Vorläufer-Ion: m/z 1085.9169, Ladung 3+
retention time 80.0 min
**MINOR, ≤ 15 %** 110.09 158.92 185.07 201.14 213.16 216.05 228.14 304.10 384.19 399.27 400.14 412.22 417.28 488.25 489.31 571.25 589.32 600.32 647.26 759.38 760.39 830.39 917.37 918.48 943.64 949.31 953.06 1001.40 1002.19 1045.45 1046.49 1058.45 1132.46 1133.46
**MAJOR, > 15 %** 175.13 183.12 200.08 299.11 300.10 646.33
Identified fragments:
ion	m/z
y1 +R	175.13
y2 +E	304.10
y3 +I	417.28
y4 +A	488.25
y5 +T	589.32
y6 +G	646.33
y7 +L	759.38
y8 +A	830.39
y9 +S	917.37
y10 +Q	1045.45
y11 +S	1132.46
y18^2+	1001.40
b2 +AQ	200.08
b3 +V	299.11
b4 +I	412.22
y3-H2O	399.27
y3-NH3	400.14
a4	384.19
y6 13C	647.26
y9 13C	918.48
y10 13C	1046.49
y11 13C	1133.46
Putative IDs:
  AQVINTNSLSLLTQNNLNK(+57.02)SQSALGTAIER (confidence 65%)

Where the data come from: The sample comes from Salmonella phage SPN3US. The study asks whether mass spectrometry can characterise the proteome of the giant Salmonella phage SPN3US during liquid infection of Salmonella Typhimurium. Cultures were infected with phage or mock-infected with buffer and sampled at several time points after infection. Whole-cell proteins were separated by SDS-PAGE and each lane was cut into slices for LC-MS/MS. Sample details: material: cells; medium: M9CA medium with glucose. The proteins underwent trypsin digestion. Acquisition was done on Orbitrap Fusion Lumos. The fragment scans are low resolution (about ±0.5 m/z).